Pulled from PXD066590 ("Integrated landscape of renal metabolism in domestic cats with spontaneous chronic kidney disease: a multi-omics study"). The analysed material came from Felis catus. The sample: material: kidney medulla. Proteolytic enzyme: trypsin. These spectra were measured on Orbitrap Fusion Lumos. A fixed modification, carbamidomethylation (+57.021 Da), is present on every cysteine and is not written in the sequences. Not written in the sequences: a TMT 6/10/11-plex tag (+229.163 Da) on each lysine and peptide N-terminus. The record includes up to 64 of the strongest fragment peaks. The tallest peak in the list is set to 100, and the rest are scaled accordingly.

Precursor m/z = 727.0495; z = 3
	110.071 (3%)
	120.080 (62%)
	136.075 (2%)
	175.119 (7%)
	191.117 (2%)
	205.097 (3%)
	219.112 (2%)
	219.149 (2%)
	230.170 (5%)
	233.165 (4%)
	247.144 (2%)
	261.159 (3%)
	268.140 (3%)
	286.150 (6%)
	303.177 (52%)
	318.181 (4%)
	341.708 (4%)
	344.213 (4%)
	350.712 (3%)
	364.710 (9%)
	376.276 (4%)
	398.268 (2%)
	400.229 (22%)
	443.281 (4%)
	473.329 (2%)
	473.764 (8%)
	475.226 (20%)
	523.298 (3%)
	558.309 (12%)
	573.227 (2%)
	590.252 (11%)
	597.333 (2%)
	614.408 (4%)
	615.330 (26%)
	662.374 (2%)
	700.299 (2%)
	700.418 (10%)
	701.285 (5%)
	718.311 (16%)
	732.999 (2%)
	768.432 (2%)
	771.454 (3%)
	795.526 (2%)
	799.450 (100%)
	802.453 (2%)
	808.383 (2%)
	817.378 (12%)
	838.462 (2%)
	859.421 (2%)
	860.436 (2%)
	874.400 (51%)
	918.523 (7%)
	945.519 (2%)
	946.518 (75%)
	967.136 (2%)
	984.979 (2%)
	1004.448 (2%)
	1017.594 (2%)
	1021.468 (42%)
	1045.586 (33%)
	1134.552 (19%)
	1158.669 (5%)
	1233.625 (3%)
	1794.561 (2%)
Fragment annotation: 175.12 y1+; 303.18 y2+; 475.23 y4+; 590.25 y5+; 718.31 y6+; 817.38 y7+; 874.40 y8+; 1021.47 y9+; 1134.55 y10+; 1233.63 y11+; 344.21 b1+; 443.28 b2+; 558.31 b3+; 615.33 b4+; 799.45 b6+; 946.52 b7+; 1045.59 b8+; 1158.67 b9+; 286.15 y2-NH3+; 573.23 y5-NH3+; 700.30 y6-H2O+; 701.29 y6-NH3+; 1004.45 y9-NH3+; 771.45 a6+; 918.52 a7+; 1017.59 a8+; 191.12 int AF-CO; 205.10 int FG; 219.11 int AF; 219.15 int FV-CO; 233.17 int IF-CO; 247.14 int FV; 261.16 int IF; 318.18 int AFV; 120.08 F immonium; 230.17 whole tag
Match: NVDGIAFVIFGVQDGDQR, 99%
Modified residues: only the fixed ones
Formula: C94[13C]4H152N25[15N]O30
Error: -0.3 ppm
Share of listed intensity explained: 85%
Cleavages seen: 15 of 17
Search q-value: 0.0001
Source protein: Complement C3 (C3, A0ABI8ASK7)
Position in protein: 264-281
Taxon: Felis catus